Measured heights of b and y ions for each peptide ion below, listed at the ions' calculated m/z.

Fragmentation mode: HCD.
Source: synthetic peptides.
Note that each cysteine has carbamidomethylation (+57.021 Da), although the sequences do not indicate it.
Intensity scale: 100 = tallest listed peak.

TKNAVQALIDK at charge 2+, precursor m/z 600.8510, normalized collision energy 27
147.113(8%) [y1]  230.150(45%) [b2]  262.140(18%) [y2]  344.193(12%) [b3]
375.224(9%) [y3]  415.230(7%) [b4]  488.308(5%) [y4]  514.298(9%) [b5]
550.327(16%) [y10++]  559.345(10%) [y5]  642.357(4%) [b6]  687.404(18%) [y6]
713.394(3%) [b7]  786.472(21%) [y7]  826.478(7%) [b8]  857.509(26%) [y8]
939.562(7%) [b9]  971.552(100%) [y9]  1054.589(7%) [b10]

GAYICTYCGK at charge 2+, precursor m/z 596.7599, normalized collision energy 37
129.066(7%) [b2]  147.113(9%) [y1]  204.134(25%) [y2]  292.129(52%) [b3]
364.165(95%) [y3]  394.657(2%) [y6++]  405.213(2%) [b4]  527.228(44%) [y4]
628.276(41%) [y5]  788.307(100%) [y6]  901.391(30%) [y7]  1064.454(4%) [y8]

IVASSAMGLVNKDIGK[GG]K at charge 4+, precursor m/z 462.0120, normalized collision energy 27
147.113(12%) [y1]  213.160(14%) [b2]  284.197(5%) [b3]  339.201(2%) [y8+++]
371.229(2%) [b4]  439.583(5%) [y11+++]  458.261(5%) [b5]  458.764(12%) [y7++]
508.298(34%) [y8++]  529.298(13%) [b6]  564.840(13%) [y9++]  593.351(100%) [y10++]
658.871(36%) [y11++]  694.390(9%) [y12++]  737.906(10%) [y13++]  781.422(10%) [y14++]
802.478(5%) [y6]  816.941(3%) [y15++]  916.521(12%) [y7]  1015.589(7%) [y8]

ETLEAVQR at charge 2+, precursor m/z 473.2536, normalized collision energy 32
175.119(47%) [y1]  231.098(7%) [b2]  303.178(22%) [y2]  402.246(25%) [y3]
473.283(100%) [y4]  602.326(71%) [y5]  715.410(46%) [y6]  816.457(4%) [y7]

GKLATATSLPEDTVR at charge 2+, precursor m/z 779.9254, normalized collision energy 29
175.119(15%) [y1]  186.124(39%) [b2]  274.187(3%) [y2]  299.208(25%) [b3]
370.245(28%) [b4]  375.235(17%) [y3]  471.293(11%) [b5]  490.262(6%) [y4]
542.330(14%) [b6]  643.377(8%) [b7]  716.357(100%) [y6]  730.409(6%) [b8]
829.441(28%) [y7]  843.493(12%) [b9]  916.473(51%) [y8]  1017.521(74%) [y9]
1088.558(58%) [y10]  1184.616(2%) [b12]  1189.606(78%) [y11]  1260.643(57%) [y12]
1373.727(24%) [y13]

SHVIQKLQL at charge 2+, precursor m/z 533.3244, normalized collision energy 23
132.102(1%) [y1]  225.098(100%) [b2]  260.160(15%) [y2]  324.167(62%) [b3]
373.245(5%) [y3]  403.748(2%) [b7++]  437.251(18%) [b4]  467.777(65%) [b8++]
489.808(14%) [y8++]  501.340(11%) [y4]  565.309(14%) [b5]  629.398(21%) [y5]
693.404(8%) [b6]  742.482(58%) [y6]  806.488(18%) [b7]  841.551(65%) [y7]
934.547(2%) [b8]

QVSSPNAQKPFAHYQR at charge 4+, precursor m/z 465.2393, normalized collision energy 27
175.119(2%) [y1]  228.134(3%) [b2]  302.154(5%) [y4++]  303.178(2%) [y2]
337.672(1%) [y5++]  411.206(2%) [y6++]  415.888(2%) [y10+++]  453.902(4%) [y11+++]
459.733(18%) [y7++]  464.905(1%) [b13+++]  466.241(15%) [y3]  486.253(100%) [y12+++]
515.264(18%) [y13+++]  523.780(8%) [y8++]  544.274(13%) [y14+++]  587.809(3%) [y9++]
603.300(4%) [y4]  623.328(12%) [y10++]  674.337(3%) [y5]  680.349(12%) [y11++]
728.876(16%) [y12++]  815.908(1%) [y14++]  918.458(7%) [y7]

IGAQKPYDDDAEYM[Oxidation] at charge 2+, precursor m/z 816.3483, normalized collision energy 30
166.053(90%) [y1]  171.113(7%) [b2]  242.150(6%) [b3]  329.117(100%) [y2]
370.208(21%) [b4]  458.159(2%) [y3]  498.303(13%) [b5]  552.254(9%) [b10++]
587.772(5%) [b11++]  652.294(5%) [b12++]  758.420(4%) [b7]  873.446(6%) [b8]
988.473(4%) [b9]  1103.500(9%) [b10]  1134.393(5%) [y9]  1174.537(11%) [b11]
1262.488(3%) [y10]  1303.580(37%) [b12]  1466.643(6%) [b13]

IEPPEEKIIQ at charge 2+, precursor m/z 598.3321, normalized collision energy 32
147.076(18%) [y1]  243.134(11%) [b2]  260.160(6%) [y2]  428.742(21%) [y7++]
468.755(2%) [b8++]  477.269(100%) [y8++]  501.340(1%) [y4]  630.382(2%) [y5]
759.425(3%) [y6]  856.477(16%) [y7]  936.504(1%) [b8]  953.530(18%) [y8]

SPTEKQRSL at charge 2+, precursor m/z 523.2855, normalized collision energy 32
185.092(27%) [b2]  219.134(3%) [y2]  286.140(9%) [b3]  316.198(6%) [y5++]
375.235(11%) [y3]  380.719(5%) [y6++]  414.222(15%) [b7++]  415.182(11%) [b4]
431.243(40%) [y7++]  457.738(15%) [b8++]  479.769(100%) [y8++]  503.294(44%) [y4]
543.277(3%) [b5]  631.389(58%) [y5]  671.336(3%) [b6]  760.431(60%) [y6]
827.437(2%) [b7]  861.479(83%) [y7]  958.532(4%) [y8]

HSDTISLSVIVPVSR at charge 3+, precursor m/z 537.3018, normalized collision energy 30
229.640(25%) [y4++]  279.174(5%) [y5++]  321.148(5%) [b6++]  421.206(14%) [b8++]
441.173(4%) [b4]  458.272(100%) [y4]  554.257(14%) [b5]  557.341(52%) [y5]
641.289(15%) [b6]  670.425(72%) [y6]  754.373(9%) [b7]  769.493(13%) [y7]
841.405(17%) [b8]  856.525(16%) [y8]  940.473(19%) [b9]  1053.557(7%) [b10]